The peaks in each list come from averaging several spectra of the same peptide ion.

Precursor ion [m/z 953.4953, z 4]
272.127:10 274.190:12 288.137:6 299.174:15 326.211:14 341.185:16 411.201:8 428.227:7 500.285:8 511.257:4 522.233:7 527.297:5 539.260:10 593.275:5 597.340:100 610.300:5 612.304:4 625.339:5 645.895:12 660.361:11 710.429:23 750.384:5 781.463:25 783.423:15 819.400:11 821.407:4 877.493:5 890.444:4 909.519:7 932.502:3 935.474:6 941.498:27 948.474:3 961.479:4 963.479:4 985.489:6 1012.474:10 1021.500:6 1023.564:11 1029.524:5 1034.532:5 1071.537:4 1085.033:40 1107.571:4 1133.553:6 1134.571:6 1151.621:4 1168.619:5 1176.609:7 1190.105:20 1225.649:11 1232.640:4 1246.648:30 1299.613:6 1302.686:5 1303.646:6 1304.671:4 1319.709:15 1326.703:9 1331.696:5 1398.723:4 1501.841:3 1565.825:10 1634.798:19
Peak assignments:
  597.340 y5
  1085.033 b19 2+
  1246.648 b22 2+
  781.463 y7
  710.429 y6
  1190.105 b21 2+
  1634.798 b14
  299.174 y5 2+
  1319.709 y12
  274.190 y2
  1023.564 y9
  660.361 y12 2+
  1012.474 b18-NH3 2+
  539.260 internal PAQNQ
  411.201 internal PAQN
  500.285 y4
  909.519 y8
  1303.646 b11
  985.489 b17 2+
  610.300 internal PAQNQA
  877.493 y16-NH3 2+
  1302.686 y12-NH3
  1034.532 b28 3+
  1151.621 y10
Putative IDs:
  AEQIYRDEQGLSLMPHTAQPILPAQNQALPPEVR, 90%
PTMs: none
Theoretical neutral mass: 3809.9523 Da
Matched intensity: 59%
Backbone bonds with an ion: 14 of 33
Residues the ladder does not order: A1-L11, S12-M14, P15-T17, A18-Q19, P20-I21, P23-A24, P31-E32, V33-R34

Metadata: Sample species: Escherichia coli. MS/MS fragmentation: HCD.